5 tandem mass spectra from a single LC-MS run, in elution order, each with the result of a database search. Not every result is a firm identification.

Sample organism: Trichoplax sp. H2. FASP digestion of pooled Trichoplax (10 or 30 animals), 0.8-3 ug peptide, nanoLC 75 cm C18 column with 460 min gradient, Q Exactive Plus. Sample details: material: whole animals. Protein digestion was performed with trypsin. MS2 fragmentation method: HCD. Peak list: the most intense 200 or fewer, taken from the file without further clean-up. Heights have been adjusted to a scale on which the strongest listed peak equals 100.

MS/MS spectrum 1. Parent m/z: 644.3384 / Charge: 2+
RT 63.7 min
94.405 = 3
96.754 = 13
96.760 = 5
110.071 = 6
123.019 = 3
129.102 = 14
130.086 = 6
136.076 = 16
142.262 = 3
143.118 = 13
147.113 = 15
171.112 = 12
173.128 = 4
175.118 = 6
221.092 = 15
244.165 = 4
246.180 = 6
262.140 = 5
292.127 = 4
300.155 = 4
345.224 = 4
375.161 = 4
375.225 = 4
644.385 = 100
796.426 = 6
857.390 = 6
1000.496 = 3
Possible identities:
#1 YGATVANHVEVK (95%)
Ions assigned:
Imm-Y 136.08
y1 147.11
b2 221.09
y1-H2O 129.10
VA-CO internal 143.12
VA internal 171.11
y7 796.43
Imm-H 110.07
y1-NH3 130.09
y2 246.18
y3 375.23
b3 292.13
b4-H2O 375.16

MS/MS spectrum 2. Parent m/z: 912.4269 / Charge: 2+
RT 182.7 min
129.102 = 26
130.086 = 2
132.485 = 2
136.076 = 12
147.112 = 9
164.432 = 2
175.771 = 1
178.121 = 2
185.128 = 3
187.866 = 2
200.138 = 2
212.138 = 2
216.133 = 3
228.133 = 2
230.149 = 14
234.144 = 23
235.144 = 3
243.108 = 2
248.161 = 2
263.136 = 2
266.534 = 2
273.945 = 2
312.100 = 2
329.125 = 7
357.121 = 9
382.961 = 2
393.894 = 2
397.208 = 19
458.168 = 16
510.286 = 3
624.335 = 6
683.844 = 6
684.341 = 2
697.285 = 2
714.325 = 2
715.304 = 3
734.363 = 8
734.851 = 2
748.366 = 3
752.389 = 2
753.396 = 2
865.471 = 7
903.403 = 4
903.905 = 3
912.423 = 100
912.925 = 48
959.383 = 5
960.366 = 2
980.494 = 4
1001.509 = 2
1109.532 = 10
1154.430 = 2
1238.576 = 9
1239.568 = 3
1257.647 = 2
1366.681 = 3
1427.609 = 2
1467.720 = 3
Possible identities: no confident match

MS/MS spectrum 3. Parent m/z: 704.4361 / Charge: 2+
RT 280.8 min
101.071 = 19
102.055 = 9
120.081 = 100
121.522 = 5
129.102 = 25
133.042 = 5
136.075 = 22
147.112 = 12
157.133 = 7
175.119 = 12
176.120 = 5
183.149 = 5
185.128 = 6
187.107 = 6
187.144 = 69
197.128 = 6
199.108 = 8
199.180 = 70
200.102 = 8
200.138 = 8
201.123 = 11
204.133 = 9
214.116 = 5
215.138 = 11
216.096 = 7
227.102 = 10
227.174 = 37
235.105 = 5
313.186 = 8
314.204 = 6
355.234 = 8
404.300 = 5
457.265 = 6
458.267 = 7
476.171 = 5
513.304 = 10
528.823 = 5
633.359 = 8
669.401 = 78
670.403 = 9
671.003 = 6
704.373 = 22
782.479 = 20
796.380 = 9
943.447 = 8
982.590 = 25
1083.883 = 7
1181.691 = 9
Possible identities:
#1 IIAQSLIPGILNR (85%)
Ions assigned:
y6 669.40
a2 199.18
b2 227.17
y9 982.59
y7 782.48
Imm-Q 101.07
y1 175.12
b5 513.30
y11 1181.69
y6 iso1 670.40
IAQ internal 313.19
SLI internal 314.20

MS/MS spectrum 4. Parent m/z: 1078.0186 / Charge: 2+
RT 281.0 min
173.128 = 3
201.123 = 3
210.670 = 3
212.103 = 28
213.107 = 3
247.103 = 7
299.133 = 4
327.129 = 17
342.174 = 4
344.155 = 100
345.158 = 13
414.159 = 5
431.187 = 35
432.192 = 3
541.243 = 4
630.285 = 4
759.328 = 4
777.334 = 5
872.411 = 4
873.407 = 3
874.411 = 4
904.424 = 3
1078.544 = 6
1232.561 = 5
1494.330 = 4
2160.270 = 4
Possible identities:
#1 SLYDTNTIGGVQIYAQSPNN (90%)
Ions assigned:
y3 344.16
y4 431.19
PN internal 212.10
y3-NH3 327.13
y3 iso1 345.16
y2 247.10
y4-NH3 414.16
b7-H2O 777.33
SPN internal 299.13
GGVQ internal 342.17
y6 630.29
a2 173.13
PN internal iso1 213.11
y4 iso1 432.19
b2 201.12

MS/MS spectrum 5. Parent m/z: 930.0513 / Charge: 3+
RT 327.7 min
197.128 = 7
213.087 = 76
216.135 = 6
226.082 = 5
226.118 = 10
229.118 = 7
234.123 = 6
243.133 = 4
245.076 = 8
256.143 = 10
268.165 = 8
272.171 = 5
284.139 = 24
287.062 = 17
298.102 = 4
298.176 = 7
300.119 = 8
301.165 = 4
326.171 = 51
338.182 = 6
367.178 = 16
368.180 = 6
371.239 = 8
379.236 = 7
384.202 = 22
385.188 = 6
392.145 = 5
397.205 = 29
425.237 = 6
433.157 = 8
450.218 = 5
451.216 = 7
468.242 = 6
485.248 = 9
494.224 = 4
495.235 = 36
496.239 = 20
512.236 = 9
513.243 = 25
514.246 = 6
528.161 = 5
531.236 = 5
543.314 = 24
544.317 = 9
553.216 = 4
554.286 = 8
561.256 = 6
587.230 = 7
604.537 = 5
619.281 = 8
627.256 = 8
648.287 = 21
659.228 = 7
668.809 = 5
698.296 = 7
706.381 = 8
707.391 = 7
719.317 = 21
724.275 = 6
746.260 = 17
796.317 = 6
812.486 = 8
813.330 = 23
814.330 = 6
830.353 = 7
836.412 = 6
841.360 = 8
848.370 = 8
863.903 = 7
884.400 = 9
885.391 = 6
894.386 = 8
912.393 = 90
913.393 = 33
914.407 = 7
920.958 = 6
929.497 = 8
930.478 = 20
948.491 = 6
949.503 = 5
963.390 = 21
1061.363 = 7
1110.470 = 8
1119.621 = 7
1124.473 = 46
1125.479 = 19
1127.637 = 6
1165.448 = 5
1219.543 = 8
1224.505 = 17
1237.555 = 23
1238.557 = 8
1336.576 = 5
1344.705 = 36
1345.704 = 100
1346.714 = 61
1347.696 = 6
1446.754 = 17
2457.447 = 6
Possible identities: no reliable match
Seems to contain ions of: AGPWTPEAVIEYPEAVK [z=2] - b3 226.12, b5 513.24, y5 543.31, y6 706.38, y12 1344.71